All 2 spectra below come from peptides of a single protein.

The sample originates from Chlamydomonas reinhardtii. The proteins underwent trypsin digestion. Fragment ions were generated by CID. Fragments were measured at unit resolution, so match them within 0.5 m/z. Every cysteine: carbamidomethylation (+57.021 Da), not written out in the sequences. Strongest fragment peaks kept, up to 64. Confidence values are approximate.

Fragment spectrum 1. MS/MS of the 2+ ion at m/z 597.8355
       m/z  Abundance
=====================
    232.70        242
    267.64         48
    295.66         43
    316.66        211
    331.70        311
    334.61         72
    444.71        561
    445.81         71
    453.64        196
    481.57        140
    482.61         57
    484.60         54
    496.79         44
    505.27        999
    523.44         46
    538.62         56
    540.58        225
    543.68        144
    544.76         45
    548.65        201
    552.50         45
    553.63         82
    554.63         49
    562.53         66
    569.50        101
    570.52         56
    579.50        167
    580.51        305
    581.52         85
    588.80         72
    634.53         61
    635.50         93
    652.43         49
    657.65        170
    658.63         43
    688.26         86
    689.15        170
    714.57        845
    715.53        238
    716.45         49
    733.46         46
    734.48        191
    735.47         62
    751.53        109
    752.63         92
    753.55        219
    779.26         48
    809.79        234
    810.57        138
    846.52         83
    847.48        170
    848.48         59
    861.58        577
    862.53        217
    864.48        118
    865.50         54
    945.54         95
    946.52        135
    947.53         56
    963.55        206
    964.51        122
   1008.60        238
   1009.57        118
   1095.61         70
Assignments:
y9++ 505.27
y7 714.57
y8 861.58
y4 444.71
y3 331.70
y9 1008.60
y7 13C 715.53
y8 13C 862.53
b9 963.55
y10++ 548.65
b7-NH3 734.48
y6 657.65
y5 543.68
b4 481.57
b9 13C 964.51
b8 864.48
y9 13C 1009.57
b7 751.53
b6-NH3 635.50
b8-H2O 846.52
y4 13C 445.81
b7-NH3 13C 735.47
b6-H2O 634.53
b4 13C 482.61
b5 538.62
b8 13C 865.50
b6 652.43
b7-H2O 733.46
y5 13C 544.76
y6 13C 658.63
Peptide call: VSFFGNVLVGR
Estimated probability: 99%

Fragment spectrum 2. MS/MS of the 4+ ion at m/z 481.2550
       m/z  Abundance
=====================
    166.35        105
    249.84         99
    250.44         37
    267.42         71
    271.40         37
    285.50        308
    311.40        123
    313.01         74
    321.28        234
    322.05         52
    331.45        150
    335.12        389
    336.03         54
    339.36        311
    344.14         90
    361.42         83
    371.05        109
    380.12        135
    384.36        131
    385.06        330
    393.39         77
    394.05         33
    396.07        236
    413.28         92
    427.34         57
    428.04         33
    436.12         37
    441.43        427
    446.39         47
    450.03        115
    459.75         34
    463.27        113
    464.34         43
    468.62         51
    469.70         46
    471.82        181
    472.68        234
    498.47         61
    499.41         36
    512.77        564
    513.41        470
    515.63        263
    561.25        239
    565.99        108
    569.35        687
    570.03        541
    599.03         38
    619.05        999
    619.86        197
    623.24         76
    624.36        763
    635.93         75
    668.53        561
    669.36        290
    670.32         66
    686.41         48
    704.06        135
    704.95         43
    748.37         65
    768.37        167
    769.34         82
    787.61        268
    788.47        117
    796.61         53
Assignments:
y11++ 619.05
y10++ 569.35
y9++ 512.77
y12++ 668.53
b15-H2O++ 787.61
b7-NH3 768.37
y10+++ 380.12
y13++ 704.06
b8++ 450.03
y2++ 166.35
y11+++ 413.28
b7-NH3 13C 769.34
b7++ 393.39
b15++ 796.61
b6 686.41
y3 446.39
Peptide call: QLHHAVVLAYGAESDRR
Estimated probability: 99%

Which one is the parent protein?
NADPH:adrenodoxin oxidoreductase, mitochondrial (CHLRE_13g562550v5, A0A2K3CZ17).

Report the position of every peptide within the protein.
VSFFGNVLVGR (117-127), QLHHAVVLAYGAESDRR (136-152).

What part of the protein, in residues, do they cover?
They cover 28 of 537 residues (5%).